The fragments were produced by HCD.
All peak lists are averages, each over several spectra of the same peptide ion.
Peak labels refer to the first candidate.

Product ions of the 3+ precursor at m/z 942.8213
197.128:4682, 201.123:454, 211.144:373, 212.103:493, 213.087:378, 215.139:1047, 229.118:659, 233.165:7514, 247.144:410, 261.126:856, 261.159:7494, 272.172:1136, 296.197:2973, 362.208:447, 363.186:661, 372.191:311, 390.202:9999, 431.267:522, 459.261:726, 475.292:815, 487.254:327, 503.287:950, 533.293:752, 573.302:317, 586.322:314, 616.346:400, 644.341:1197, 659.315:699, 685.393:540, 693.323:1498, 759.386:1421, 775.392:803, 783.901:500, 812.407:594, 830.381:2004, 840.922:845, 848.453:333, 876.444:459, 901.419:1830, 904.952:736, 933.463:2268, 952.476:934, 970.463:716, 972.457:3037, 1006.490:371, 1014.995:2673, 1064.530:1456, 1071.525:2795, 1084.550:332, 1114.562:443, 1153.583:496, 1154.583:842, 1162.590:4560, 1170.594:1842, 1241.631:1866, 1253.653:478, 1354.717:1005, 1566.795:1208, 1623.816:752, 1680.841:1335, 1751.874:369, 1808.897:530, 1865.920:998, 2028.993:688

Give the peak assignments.
197.13 int. PV
201.12 int. LS
211.14 int. IP
212.10 int. GGP
213.09 int. PD
229.12 int. DL
233.17 a2
261.16 b2
296.20 int. PVV
362.21 a3
363.19 y3
372.19 b3-H2O
390.20 b3
459.26 int. PVVY
475.29 a4
503.29 b4
533.29 y5
573.30 int. PVVYGG
693.32 y6
775.39 y15-NH3 2+
783.90 y15 2+
812.41 y16 2+
830.38 y7
840.92 y17 2+
876.44 y18 2+
901.42 y8
904.95 y19 2+
933.46 y20 2+
972.46 y9
1006.49 y21-NH3 2+
1015.00 y21 2+
1064.53 y22 2+
1071.53 y10
1162.59 y24 2+
1170.59 y11
1241.63 y12
1354.72 y13
1566.80 y15
1623.82 y16
1680.84 y17
1751.87 y18
1808.90 y19
1865.92 y20
2028.99 y21

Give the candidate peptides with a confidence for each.
#1 FIEIPVVYGGAGGPDLAVVAAHC(cam)GLSEK (99%)

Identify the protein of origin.
5-oxoprolinase subunit B (pxpB, P0AAV4), residues 87 to 114.

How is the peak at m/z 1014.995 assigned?
The ion observed at m/z 1014.995 is y21 2+. It represents the last 21 residues (YGGAGGPDLAVVAAHCGLSEK), charge 2+.

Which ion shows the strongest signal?
You are looking at b3 at m/z 390.202, which corresponds to the first 3 residues (FIE), charge 1+.